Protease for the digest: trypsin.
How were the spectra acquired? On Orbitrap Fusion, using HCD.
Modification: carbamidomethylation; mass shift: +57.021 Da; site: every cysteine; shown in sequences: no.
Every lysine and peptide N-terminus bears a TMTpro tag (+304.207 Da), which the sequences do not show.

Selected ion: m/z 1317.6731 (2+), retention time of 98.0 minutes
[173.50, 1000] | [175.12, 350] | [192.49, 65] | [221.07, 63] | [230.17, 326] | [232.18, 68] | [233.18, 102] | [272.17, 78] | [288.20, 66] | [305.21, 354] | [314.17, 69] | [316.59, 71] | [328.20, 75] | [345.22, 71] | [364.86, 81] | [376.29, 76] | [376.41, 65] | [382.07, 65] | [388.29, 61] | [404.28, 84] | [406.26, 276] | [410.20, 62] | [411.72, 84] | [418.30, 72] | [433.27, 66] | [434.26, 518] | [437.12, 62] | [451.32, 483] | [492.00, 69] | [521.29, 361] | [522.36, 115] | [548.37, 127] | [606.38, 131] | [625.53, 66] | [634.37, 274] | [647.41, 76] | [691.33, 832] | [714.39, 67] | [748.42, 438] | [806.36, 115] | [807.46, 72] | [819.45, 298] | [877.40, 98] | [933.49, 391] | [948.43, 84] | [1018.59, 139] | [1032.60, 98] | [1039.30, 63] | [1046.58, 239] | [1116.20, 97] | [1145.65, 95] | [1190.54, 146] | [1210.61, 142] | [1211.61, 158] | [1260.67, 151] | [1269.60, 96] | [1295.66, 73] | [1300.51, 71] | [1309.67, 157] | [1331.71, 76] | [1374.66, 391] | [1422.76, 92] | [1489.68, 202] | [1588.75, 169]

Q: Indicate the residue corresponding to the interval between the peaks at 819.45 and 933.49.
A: The residue mass of asparagine (N) is 114.04, which matches the gap of 114.04.

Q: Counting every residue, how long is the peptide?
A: A total of 21 residues.

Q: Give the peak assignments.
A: {"175.12": "y_1 +R", "288.20": "y_2 +I", "345.22": "y_3 +G", "691.33": "y_5 +CW", "806.36": "y_6 +D", "877.40": "y_7 +A", "948.43": "y_8 +A", "1190.54": "y_10 +NQ", "1374.66": "y_12 +AI", "1489.68": "y_13 +D", "1588.75": "y_14 +V", "434.26": "b_1 +E", "521.29": "b_2 +S", "634.37": "b_3 +L", "748.42": "b_4 +N", "819.45": "b_5 +A", "933.49": "b_6 +N", "1046.58": "b_7 +I", "1145.65": "b_8 +V", "1260.67": "b_9 +D", "1331.71": "b_10 +A", "328.20": "y_3-17", "406.26": "a_1", "606.38": "a_3", "1018.59": "a_7", "305.21": "tag ion"}

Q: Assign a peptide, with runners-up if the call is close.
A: ESLNANIVDAINQAADCWGIR
Chance of being right: 90%

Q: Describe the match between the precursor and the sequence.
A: Since the calculated m/z is 1317.6669, the error works out to +4.7 ppm.

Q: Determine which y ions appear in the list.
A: y1, y2, y3, y5, y6, y7, y8, y10, y12, y13 and y14.